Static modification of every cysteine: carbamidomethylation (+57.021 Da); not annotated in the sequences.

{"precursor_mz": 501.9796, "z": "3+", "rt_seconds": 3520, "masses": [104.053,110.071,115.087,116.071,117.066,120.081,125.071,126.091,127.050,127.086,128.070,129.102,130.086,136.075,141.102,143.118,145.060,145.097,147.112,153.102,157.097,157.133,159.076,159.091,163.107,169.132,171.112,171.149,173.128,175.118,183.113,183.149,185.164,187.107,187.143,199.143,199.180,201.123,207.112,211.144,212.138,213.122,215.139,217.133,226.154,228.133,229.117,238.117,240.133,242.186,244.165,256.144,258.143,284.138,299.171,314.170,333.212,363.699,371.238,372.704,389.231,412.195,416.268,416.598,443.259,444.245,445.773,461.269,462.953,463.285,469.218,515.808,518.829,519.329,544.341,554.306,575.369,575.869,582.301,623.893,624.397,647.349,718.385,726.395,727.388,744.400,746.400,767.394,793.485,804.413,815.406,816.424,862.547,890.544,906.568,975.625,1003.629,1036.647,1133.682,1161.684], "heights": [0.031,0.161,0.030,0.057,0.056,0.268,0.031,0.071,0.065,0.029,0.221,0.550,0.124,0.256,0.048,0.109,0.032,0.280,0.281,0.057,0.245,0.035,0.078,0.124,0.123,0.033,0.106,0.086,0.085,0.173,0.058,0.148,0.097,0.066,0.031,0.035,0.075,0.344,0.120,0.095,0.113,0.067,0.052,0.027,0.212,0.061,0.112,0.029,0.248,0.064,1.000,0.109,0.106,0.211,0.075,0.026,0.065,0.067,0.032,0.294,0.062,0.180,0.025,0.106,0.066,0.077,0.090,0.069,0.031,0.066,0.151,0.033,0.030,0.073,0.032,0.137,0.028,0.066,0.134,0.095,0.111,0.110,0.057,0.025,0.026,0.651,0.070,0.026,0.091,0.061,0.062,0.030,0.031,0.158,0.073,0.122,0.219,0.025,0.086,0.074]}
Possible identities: {"VGTPLAERPLIIPK": 0.99}
Molecular formula: C70H122N18O18 | Calculated monoisotopic mass: 1502.9184 Da | Precursor error: -1.0 ppm | Share of listed intensity explained: 27% | Cleavages seen: 6 of 13 | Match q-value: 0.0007 | Protein match: Pyruvate kinase (PANT1444_LOCUS11186, A0A7S0ENP3) | Taxon: Phaeocystis antarctica | Neutral mass: 1502.917 Da | Stretches of unproven order: V1-G2, A6-I12
Fragment assignments:
| m/z | ion |
|---|---|
| 147.112 | y1 |
| 244.165 | y2 |
| 1036.647 | y9 |
| 518.829 | y9(2+) |
| 575.369 | y10(2+) |
| 623.893 | y11(2+) |
| 416.268 | y11(3+) |
| 157.097 | b2 |
| 258.143 | b3 |
| 130.086 | y1-NH3 |
| 226.154 | y2-H2O |
| 240.133 | b3-H2O |
| 129.102 | a2 |
| 314.170 | internal LAE |
| 624.397 | y11(2+) M+1 |

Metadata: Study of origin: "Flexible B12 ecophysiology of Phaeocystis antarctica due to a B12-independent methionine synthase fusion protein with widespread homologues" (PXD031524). The sample originates from Phaeocystis antarctica. The study examines how the Antarctic haptophyte Phaeocystis antarctica responds to a matrix of iron and vitamin B12 conditions, testing whether it requires B12. Cultures were analysed by label-free shotgun proteomics with proteogenomics, which detected a B12-independent methionine synthase fusion protein (MetE-fusion). Enzymatic digestion was performed using trypsin. MS used: Q Exactive.